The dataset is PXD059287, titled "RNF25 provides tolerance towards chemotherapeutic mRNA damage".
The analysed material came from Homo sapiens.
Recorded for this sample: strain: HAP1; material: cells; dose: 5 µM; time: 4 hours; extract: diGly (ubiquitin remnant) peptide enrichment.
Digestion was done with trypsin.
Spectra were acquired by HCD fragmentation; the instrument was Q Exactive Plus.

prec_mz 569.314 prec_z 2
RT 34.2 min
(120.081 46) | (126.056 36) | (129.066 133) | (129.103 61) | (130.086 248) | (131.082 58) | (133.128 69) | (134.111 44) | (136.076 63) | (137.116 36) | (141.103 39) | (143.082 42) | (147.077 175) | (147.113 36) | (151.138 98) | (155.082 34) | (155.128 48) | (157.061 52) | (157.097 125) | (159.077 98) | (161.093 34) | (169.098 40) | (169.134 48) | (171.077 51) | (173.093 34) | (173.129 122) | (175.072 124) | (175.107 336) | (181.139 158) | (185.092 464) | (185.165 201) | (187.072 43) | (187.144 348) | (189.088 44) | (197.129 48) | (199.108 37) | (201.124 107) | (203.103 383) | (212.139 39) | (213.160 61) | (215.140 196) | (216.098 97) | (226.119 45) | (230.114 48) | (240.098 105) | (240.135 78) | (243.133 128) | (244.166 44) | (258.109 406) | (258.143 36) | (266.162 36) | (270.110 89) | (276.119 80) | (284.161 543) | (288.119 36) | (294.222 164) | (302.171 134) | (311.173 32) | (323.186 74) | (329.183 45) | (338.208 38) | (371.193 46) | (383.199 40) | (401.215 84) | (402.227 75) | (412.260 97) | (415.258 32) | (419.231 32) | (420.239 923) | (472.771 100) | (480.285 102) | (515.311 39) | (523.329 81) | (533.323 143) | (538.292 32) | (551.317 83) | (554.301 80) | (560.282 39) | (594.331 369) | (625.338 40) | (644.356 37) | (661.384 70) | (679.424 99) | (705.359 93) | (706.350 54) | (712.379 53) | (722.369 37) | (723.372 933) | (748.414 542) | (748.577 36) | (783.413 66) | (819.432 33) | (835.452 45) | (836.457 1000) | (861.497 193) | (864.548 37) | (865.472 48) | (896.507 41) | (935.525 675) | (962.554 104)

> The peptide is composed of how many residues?
Its length is 10 residues.

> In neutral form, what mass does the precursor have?
By the relation M = (m/z − 1.00728) × 2, M is 1136.613 Da.

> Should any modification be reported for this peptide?
Yes. Mods: a heavy SILAC label on R10.

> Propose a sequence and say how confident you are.
TTVIENGEIR[Label:13C(6)] - 99%

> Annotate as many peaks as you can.
y1 +R[Label:13C(6)] (181.139) | y2 +I (294.222) | y4 +GE (480.285) | y5 +N (594.331) | y6 +E (723.372) | y7 +I (836.457) | y8 +V (935.525) | b2 +TT (203.103) | b3 +V (302.171) | b4 +I (415.258) | y6-H2O (705.359) | y6-NH3 (706.350) | y7-NH3 (819.432) | b2-H2O (185.092) | b3-H2O (284.161) | a2 (175.107) | GE-CO internal (159.077) | TV-CO internal (173.129) | VI-CO internal (185.165) | GE internal (187.072) | TV internal (201.124) | VI internal (213.160) | IE-CO internal (215.140) | IE internal (243.133)

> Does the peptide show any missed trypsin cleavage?
Missed cleavages: none.

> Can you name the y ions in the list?
y1, y2, y4, y5, y6, y7 and y8.

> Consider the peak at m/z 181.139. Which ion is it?
At m/z 181.139 the ion is y1, which denotes the last residue (R), charge 1+.

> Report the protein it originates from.
Homeobox protein DLX-6 (DLX6, P56179), residues 32 to 41.